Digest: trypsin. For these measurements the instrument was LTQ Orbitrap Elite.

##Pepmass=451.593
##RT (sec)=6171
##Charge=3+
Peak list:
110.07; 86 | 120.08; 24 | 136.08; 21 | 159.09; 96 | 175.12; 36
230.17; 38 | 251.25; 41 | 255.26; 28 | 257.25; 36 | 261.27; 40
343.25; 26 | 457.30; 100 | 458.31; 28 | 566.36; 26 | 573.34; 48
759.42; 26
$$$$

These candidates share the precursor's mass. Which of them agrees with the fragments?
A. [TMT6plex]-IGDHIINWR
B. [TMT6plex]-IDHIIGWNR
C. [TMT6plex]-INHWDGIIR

(C)

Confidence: 99%
Annotation:
110.07: immonium H
159.09: immonium W
175.12: y1
230.17: cleaved tag
343.25: b1
457.30: b2
458.31: y4
566.36: a3
573.34: y5
759.42: y6